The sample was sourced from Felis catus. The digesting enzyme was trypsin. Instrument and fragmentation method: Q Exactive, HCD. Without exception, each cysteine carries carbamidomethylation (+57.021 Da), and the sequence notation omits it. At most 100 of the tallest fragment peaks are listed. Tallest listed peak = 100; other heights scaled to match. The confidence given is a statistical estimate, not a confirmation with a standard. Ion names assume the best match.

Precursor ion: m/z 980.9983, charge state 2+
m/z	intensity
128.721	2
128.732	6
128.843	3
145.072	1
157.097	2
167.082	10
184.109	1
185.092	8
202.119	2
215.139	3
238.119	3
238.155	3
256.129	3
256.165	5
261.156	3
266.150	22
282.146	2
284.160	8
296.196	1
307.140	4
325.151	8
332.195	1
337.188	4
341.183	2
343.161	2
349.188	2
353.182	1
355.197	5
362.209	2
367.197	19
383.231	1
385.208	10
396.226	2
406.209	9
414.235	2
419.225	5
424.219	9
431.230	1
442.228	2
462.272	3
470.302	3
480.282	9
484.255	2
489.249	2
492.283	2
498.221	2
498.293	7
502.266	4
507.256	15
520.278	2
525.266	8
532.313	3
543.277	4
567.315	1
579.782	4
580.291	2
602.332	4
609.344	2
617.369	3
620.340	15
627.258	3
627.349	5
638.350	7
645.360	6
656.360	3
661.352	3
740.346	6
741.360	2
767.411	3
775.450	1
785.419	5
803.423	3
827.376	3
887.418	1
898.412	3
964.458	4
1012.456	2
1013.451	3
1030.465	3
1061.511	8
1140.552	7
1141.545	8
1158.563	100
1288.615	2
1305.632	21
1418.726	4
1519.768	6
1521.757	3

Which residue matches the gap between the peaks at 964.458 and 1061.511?
The spacing comes out at 97.053. That corresponds to proline (P), residue mass 97.053.

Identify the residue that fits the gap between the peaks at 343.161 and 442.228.
The step is 99.067; valine (V) has residue mass 99.068 and matches it.

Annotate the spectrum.
261.156 is y2 | 332.195 is y3 | 419.225 is y4 | 532.313 is y5 | 661.352 is y6 | 964.458 is y9 | 1061.511 is y10 | 1158.563 is y11 | 579.782 is y11 2+ | 1305.632 is y12 | 1418.726 is y13 | 1519.768 is y14 | 256.129 is b3 | 343.161 is b4 | 442.228 is b5 | 543.277 is b6 | 656.360 is b7 | 803.423 is b8 | 1140.552 is y11-H2O | 1141.545 is y11-NH3 | 1288.615 is y12-NH3 | 238.119 is b3-H2O | 325.151 is b4-H2O | 424.219 is b5-H2O | 525.266 is b6-H2O | 638.350 is b7-H2O | 785.419 is b8-H2O | 414.235 is a5 | 157.097 is PS-CO internal | 167.082 is PS-H2O internal | 185.092 is PS internal | 215.139 is TL internal | 266.150 is PSV-H2O internal | 282.146 is PPS internal | 284.160 is PSV internal | 355.197 is APSV internal | 362.209 is TLF internal | 385.208 is PSVT internal | 498.221 is PPSSE internal | 498.293 is PSVTL internal | 627.258 is PPSSEE internal | 645.360 is PSVTLF internal

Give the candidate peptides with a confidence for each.
SAPSVTLFPPSSEELSANK
Probability: 0.95
Runners-up: none in contention

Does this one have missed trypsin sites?
No missed cleavages.

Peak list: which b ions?
b3, b4, b5, b6, b7 and b8.

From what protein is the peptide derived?
Ig lambda variable (A0A291NHC3), residues 140 to 158; it is shared, with other genes numbering 30.